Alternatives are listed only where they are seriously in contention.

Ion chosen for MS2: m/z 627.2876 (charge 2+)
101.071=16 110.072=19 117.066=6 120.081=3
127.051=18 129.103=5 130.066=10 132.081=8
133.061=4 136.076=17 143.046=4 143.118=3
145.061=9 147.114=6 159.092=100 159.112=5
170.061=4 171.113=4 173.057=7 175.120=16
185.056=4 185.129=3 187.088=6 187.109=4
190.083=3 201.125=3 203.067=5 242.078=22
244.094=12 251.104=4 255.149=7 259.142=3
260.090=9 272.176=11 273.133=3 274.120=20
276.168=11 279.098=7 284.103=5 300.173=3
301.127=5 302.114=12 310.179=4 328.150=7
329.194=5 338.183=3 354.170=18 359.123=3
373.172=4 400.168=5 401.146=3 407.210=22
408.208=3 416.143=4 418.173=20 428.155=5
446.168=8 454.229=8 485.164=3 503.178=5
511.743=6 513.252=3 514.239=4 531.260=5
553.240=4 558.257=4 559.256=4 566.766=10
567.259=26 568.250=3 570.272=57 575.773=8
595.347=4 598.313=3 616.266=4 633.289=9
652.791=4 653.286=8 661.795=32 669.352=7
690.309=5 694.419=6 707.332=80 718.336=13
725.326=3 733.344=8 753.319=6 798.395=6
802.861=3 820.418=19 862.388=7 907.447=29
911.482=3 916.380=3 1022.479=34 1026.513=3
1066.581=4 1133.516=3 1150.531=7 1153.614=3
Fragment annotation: 175.12 = y1+ | 329.19 = y3+ | 733.34 = y6+ | 862.39 = y7+ | 279.10 = b2+ | 598.31 = y5-CH4SO+ | 669.35 = y6-CH4SO+ | 798.40 = y7-CH4SO+ | 251.10 = a2+ | 136.08 = Y immonium | 159.09 = W immonium
Best hit: YDIEAWM(ox)PGR
Match probability: 98%
Share of listed intensity explained: 18%
Cleavages seen: 5 of 9
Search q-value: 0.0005
Order not shown by the fragments: Y1-D2, A5-M7, P8-G9

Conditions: The sample derives from Saccharomyces cerevisiae. Conditions of this sample: material: mitochondria; genotype: fmp40 deletion; method: Orbitrap Exploris 480, DDA positive mode. The sample was digested using trypsin. Frag. method: HCD.